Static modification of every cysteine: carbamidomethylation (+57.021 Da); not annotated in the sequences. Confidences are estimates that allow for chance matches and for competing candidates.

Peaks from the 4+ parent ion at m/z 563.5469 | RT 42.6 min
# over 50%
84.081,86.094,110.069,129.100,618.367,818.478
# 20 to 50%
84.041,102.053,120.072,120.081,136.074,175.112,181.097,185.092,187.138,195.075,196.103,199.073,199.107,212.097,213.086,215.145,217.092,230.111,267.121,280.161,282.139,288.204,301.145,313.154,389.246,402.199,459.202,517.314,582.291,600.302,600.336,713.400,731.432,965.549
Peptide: DGKPTTITGAETNFSLTQTLR
P(correct): 90%
PTMs: none | Chemical formula: C96H159N27O35 | Theoretical neutral mass: 2250.1492 Da | Mass error: +4.1 ppm | Cleavages seen: 10 of 20 | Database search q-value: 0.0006 | Precursor neutral mass: 2250.158 Da
Explained peaks:
84.081,immonium K-NH3
86.094,immonium L/I
120.081,immonium F
288.204,y2
301.145,b3
389.246,y3
517.314,y4
582.291,b6-H2O
600.302,b6
600.336,y5-H2O
618.367,y5
713.400,b7
731.432,y6
818.478,y7
965.549,y8

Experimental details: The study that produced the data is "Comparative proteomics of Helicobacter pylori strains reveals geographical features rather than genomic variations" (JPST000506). Recorded for this sample: organism: Helicobacter pylori. Protein cleavage by trypsin.